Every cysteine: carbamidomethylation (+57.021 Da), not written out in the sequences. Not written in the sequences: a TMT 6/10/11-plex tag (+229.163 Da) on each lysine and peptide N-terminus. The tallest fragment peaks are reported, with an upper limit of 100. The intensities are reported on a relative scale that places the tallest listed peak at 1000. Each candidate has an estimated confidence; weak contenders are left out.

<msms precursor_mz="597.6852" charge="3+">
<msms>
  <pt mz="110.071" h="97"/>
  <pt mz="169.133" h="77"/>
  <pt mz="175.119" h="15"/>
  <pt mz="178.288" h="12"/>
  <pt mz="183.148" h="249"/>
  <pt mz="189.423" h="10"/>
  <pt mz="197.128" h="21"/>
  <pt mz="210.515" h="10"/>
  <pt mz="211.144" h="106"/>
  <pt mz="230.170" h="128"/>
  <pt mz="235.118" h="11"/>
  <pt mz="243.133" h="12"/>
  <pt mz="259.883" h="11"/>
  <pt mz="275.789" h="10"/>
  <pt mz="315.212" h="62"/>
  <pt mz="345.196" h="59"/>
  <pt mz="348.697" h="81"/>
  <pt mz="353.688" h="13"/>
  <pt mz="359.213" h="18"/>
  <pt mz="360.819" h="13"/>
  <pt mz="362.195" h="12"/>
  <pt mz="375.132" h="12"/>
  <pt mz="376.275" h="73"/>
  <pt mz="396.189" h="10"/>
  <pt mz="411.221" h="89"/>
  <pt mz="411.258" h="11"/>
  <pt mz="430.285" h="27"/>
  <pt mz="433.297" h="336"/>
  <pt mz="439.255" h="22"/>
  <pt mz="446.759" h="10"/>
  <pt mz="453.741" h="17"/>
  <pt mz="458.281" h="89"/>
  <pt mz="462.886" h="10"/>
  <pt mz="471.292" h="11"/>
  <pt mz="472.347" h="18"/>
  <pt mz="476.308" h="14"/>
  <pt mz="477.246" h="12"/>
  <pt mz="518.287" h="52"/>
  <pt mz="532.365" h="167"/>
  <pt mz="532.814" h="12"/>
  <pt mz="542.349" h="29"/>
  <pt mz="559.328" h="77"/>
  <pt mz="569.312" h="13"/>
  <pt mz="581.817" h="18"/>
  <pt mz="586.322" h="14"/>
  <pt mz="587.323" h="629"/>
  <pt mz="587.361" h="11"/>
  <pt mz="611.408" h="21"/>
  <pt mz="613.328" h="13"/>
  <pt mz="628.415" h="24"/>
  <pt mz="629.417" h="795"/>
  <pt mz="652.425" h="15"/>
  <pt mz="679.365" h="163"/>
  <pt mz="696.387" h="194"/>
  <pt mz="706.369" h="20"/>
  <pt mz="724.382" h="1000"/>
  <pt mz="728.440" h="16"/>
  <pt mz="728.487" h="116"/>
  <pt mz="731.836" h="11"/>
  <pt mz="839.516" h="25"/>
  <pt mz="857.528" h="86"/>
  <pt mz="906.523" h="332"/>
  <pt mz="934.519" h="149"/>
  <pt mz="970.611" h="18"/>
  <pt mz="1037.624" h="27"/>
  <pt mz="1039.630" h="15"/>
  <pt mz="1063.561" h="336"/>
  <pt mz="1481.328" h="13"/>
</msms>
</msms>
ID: DLEHPIEVPVGK
Confidence: near certain
Close rivals: none in contention
Modified residues: only the fixed ones
Chemical formula: C76[13C]8H137N17[15N]2O23
Theoretical neutral mass: 1790.0344 Da
Mass error: -0.3 ppm
Matched intensity: 88%
Cleavages seen: 11 of 11
Observed mass: 1790.034 Da
Annotated peaks: 110.071 (imm(H)), 169.133 (internal VP-CO), 183.148 (internal PI-CO), 197.128 (internal VP), 211.144 (internal PI), 230.170 (whole tag), 235.118 (internal HP), 243.133 (internal LE), 315.212 (y4++), 345.196 (b1), 353.688 (b4-H2O++), 376.275 (y1), 411.221 (b5++), 430.285 (a2), 433.297 (y2), 439.255 (internal PIEV), 458.281 (b2), 477.246 (internal LEHP), 532.365 (y3), 559.328 (a3), 569.312 (b3-H2O), 581.817 (b8++), 587.323 (b3), 611.408 (y4-H2O), 629.417 (y4), 696.387 (a4), 706.369 (b4-H2O), 724.382 (b4), 728.487 (y5), 839.516 (y6-H2O), 857.528 (y6), 906.523 (a6), 934.519 (b6), 970.611 (y7), 1063.561 (b7)

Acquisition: The protein sample was treated with trypsin for digestion. Data were collected on Orbitrap Fusion Lumos.